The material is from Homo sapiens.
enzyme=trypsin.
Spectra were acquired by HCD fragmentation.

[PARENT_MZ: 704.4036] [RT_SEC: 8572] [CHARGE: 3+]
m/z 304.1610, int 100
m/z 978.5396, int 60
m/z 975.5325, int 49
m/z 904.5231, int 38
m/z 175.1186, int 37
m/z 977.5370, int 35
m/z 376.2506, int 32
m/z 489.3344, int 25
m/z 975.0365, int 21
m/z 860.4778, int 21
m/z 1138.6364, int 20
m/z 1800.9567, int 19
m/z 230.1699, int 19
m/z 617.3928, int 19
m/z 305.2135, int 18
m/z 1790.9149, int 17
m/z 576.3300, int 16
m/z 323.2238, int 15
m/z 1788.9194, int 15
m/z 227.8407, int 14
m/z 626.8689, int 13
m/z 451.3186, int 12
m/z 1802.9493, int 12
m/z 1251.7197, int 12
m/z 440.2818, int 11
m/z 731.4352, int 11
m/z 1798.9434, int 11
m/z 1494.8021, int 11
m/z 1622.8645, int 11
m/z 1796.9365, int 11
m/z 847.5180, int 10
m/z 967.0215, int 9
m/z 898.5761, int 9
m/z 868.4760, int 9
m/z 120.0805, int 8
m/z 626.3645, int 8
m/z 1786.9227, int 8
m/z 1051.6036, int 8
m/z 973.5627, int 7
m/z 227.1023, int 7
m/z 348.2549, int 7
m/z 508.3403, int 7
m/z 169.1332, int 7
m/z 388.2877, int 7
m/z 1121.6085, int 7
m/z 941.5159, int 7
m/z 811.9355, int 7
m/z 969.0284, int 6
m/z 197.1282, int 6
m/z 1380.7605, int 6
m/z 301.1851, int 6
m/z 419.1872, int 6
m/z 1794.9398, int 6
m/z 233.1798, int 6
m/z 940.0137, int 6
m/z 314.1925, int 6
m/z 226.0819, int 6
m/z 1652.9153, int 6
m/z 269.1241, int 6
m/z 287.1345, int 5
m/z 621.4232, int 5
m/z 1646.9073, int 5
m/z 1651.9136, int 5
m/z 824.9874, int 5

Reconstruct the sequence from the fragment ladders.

The neutral mass of the precursor (m/z 704.4036, 3+) is 2110.189 Da.

y series, C-terminal end first, starting from the mass of water plus a proton (19.018):
y1 175.1186: +156.1008 = R
y2 304.1610: +129.0424 = E
y3 419.1872: +115.0262 = D
y? 1051.6036: +632.4164 = a gap, not read here
y? 1138.6364: +87.0328 = S
y? 1251.7197: +113.0833 = L/I
y? 1380.7605: +129.0408 = E
y? 1494.8021: +114.0416 = N
y? 1622.8645: +128.0624 = Q
End of the y ladder to MH+: 488.33 = possibly A + L/I, after taking off the terminal +304.21

The b-ion series, read from the N-terminus, with a start of 1.007 (one proton):
b1 376.2506: +375.2433 = A with the terminal +304.21
b2 489.3344: +113.0838 = L/I
b3 617.3928: +128.0584 = Q
b4 731.4352: +114.0424 = N
b5 860.4778: +129.0426 = E
b6 973.5627: +113.0849 = L/I

Combined: (tmtpro)-ALQNELS<632.4164>DER. These steps give only the mass of each gap. L = Leu or Ile.

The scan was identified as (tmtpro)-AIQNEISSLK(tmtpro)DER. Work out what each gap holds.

632.4164 = SLK(tmtpro) (calculated 632.418)
Calculated mass 2110.188 Da; observed 2110.189 Da.

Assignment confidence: 0.99
What each peak is: 175.1186 y1 | 287.1345 y2-NH3 | 304.1610 y2 | 305.2135 intact tag | 348.2549 a1 | 376.2506 b1 | 419.1872 y3 | 489.3344 b2 | 617.3928 b3 | 626.3645 y8(2+) | 731.4352 b4 | 811.9355 y11(2+) | 860.4778 b5 | 868.4760 y12(2+) | 904.5231 b11(2+) | 973.5627 b6 | 1051.6036 y6 | 1121.6085 y7-NH3 | 1138.6364 y7 | 1251.7197 y8 | 1380.7605 y9 | 1494.8021 y10 | 1622.8645 y11